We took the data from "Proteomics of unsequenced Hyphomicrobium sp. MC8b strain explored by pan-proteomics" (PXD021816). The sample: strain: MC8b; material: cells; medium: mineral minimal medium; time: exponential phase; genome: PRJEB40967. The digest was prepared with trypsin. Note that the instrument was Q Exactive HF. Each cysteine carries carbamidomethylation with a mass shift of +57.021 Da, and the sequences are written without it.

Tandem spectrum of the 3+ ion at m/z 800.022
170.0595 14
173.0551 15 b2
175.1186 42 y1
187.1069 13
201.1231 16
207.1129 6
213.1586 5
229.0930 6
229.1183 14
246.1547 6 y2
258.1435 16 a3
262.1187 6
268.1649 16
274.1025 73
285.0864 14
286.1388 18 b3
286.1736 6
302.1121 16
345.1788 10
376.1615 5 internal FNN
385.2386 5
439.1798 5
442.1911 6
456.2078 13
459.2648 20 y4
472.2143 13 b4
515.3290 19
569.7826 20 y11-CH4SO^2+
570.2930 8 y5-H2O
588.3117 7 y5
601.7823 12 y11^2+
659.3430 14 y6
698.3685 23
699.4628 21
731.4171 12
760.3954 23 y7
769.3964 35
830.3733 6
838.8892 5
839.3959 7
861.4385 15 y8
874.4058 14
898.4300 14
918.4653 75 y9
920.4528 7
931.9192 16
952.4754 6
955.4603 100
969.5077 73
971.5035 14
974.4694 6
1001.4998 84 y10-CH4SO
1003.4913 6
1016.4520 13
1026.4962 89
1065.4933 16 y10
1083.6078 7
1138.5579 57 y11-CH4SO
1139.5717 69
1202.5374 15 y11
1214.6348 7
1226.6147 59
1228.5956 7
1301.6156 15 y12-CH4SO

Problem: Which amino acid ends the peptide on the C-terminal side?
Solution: Arginine (R)

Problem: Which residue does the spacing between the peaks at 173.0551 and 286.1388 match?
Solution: Gap 113.0837: leucine or isoleucine (L/I), residue mass 113.0841.

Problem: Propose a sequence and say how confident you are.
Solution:
* DGLWDAFNNYHM[Oxidation]GTTAENVAR [99%]

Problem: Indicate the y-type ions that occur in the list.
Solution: y1, y2, y4, y5, y6, y7, y8, y9, y10 and y11.

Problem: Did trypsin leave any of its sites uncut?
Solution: Missed sites: 0.

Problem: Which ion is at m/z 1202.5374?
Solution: Peak at m/z 1202.5374, assigned y11: the last 11 residues (HMGTTAENVAR), charge 1+.